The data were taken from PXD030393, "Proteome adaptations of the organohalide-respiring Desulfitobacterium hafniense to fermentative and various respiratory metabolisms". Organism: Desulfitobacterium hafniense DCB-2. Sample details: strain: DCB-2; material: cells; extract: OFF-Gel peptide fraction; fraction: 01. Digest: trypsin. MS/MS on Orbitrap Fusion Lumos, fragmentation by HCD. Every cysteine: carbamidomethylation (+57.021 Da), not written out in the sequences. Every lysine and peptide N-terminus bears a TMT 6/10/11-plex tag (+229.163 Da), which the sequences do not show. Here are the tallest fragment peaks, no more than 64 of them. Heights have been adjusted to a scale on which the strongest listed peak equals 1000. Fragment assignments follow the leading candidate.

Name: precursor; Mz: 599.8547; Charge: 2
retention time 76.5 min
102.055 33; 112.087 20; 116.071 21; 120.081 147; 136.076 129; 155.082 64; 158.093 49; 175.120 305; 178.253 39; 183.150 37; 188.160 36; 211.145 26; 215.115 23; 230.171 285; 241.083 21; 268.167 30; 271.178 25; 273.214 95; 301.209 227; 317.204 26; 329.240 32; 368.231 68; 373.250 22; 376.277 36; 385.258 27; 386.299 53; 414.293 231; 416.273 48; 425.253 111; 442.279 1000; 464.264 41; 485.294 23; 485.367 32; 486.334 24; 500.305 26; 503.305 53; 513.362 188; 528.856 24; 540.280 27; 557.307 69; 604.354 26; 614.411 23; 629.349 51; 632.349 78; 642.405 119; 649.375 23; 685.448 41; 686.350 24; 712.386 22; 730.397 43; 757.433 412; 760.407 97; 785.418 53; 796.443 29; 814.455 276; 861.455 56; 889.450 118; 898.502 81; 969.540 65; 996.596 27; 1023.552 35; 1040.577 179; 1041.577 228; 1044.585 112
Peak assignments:
175.120 y1 +R
385.258 y3 +PL
442.279 y4 +G
557.307 y5 +D
686.350 y6 +E
785.418 y7 +V
898.502 y8 +L
301.209 b1 +A
414.293 b2 +L
513.362 b3 +V
642.405 b4 +E
757.433 b5 +D
814.455 b6 +G
158.093 y1-NH3
271.178 y2-NH3
368.231 y3-NH3
425.253 y4-NH3
540.280 y5-NH3
796.443 b6-H2O
273.214 a1
386.299 a2
485.367 a3
614.411 a4
155.082 int. GP
183.150 int. PL-CO
211.145 int. PL
268.167 int. GPL
102.055 Imm-E
112.087 Imm-R-NH3
230.171 intact tag
Putative IDs:
- ALVEDGPLR (99%)
Mods: only the fixed ones; Calculated monoisotopic mass: 1197.6920 Da; Intensity explained: 67%; Cleavages seen: 7 of 8; From protein: L-aspartate oxidase (Dhaf_0157, B8FZE2); Precursor neutral mass: 1197.695 Da